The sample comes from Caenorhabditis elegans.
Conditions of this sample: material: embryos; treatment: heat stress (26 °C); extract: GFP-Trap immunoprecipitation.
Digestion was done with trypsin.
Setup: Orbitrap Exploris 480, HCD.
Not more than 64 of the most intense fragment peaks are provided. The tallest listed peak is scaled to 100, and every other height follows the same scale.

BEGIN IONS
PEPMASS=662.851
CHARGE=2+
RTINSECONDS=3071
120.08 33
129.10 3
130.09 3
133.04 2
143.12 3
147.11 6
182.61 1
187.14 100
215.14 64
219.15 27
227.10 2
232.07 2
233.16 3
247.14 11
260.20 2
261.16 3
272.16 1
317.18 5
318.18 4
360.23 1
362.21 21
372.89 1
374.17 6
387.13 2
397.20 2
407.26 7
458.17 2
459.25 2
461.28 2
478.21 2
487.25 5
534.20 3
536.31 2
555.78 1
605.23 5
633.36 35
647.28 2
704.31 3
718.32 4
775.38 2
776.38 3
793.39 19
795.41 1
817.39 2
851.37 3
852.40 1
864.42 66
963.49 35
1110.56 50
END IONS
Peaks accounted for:
  120.08 imm F
  129.10 y1-H2O
  130.09 y1-NH3
  133.04 imm C(cam)
  147.11 y1
  187.14 a2
  215.14 b2
  219.15 internal FV-CO
  227.10 internal PE
  232.07 internal AC[+57.0215]
  233.16 internal LF-CO
  247.14 internal FV
  260.20 y2
  261.16 internal LF
  317.18 y5(2+)
  318.18 internal FVA
  360.23 internal LFV
  362.21 b3
  374.17 internal PEF
  387.13 internal C[+57.0215]PE
  397.20 y6(2+)
  407.26 y3
  458.17 internal AC[+57.0215]PE
  461.28 b4
  478.21 internal FVAC[+57.0215]
  487.25 internal PEFI
  534.20 internal C[+57.0215]PEF
  536.31 y4
  633.36 y5
  775.38 y6-H2O
  793.39 y6
  864.42 y7
  963.49 y8
  1110.56 y9
Call: TLFVAC[+57.0215]PEFIK (99%)
PTMs: carbamidomethylation on C6 | Calculated mass: 1323.6897 Da | Matched intensity: 94% | Cleavages seen: 9 of 10 | Source protein: Uncharacterized protein (C08F8.3, S6FN37) | Taxon: Caenorhabditis elegans | Observed mass: 1323.687 Da | Order taken from the database: T1-L2